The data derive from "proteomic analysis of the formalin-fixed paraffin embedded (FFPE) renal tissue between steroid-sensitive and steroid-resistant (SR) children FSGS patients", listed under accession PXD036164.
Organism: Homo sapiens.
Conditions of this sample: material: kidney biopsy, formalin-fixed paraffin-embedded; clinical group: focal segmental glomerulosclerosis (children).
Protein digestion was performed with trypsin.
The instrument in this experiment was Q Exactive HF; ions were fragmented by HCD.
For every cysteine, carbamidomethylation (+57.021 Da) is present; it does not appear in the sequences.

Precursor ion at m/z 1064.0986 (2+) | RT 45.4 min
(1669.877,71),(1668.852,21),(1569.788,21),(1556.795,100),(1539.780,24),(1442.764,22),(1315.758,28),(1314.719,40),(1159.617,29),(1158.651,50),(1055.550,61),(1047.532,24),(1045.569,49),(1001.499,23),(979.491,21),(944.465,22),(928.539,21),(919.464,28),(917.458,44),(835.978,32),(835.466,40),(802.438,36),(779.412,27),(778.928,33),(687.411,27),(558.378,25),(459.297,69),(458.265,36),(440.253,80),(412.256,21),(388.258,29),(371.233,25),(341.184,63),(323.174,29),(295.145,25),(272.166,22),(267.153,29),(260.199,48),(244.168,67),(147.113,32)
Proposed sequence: GLTSVINQK[Formyl]LKDDEVAQLK [highly likely, 90%]
Modifications: formylation on K9
Theoretical neutral mass: 2126.1583 Da
Precursor error: +11.4 ppm
Intensity explained: 60%
Cleavages seen: 15 of 18
Protein match: L-lactate dehydrogenase B chain (LDHB, P07195)
Position in protein: 300-318
Protein's organism: Homo sapiens
Peak assignments:
147.113	y(1)
244.168	a(3)
260.199	y(2)
272.166	b(3)
341.184	b(4)-H2O
371.233	y(3)-NH3
388.258	y(3)
412.256	int(VAQL)
440.253	b(5)-H2O
458.265	b(5)
459.297	y(4)
687.411	y(6)
778.928	y(13)++
802.438	y(7)
835.466	y(14)++
917.458	y(8)
1045.569	y(9)
1158.651	y(10)
1314.719	y(11)
1442.764	y(12)
1539.780	y(13)-NH3
1569.788	b(14)
1668.852	b(15)